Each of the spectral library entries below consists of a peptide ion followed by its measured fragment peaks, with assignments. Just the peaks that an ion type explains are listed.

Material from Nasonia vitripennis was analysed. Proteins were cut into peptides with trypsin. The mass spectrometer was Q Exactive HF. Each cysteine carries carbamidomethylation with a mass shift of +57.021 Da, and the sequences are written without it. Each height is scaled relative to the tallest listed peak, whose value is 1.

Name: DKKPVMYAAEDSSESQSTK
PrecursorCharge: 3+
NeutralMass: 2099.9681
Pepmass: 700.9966
masses: [1168.49,1097.45,1079.45,968.41,933.49,862.45,853.38,766.35,699.38,679.32,624.80,550.28,502.76,463.25,335.19,244.13,201.09,147.11]
heights: [0.512,0.642,0.123,1.000,0.161,0.114,0.579,0.678,0.095,0.161,0.116,0.417,0.136,0.099,0.088,0.110,0.114,0.095]
assignment: ["y11","y10","y10-H2O","y9","b8","b7","y8","y7","b6","y6","b11 2+","y5","b9 2+","y4","y3","b2","int. AE","y1"]
Estimated confidence: 99%

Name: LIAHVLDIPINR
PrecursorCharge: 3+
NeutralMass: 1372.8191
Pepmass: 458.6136
masses: [939.56,840.49,762.45,727.40,612.38,534.34,506.34,499.30,482.27,465.24,435.27,402.24,308.17,289.16,272.13,250.15,227.17,199.18,175.12,110.07]
heights: [0.059,0.074,0.449,0.058,0.089,0.152,0.058,1.000,0.066,0.101,0.142,0.260,0.117,0.122,0.065,0.471,0.105,0.370,0.263,0.180]
assignment: ["y8","y7","b7","y6","y5","b5","a5","y4","y4-NH3","int. HVLD","b4","y3","int. AHV","y2","y2-NH3","y4 2+","b2","a2","y1","immonium H"]
Estimated confidence: 99%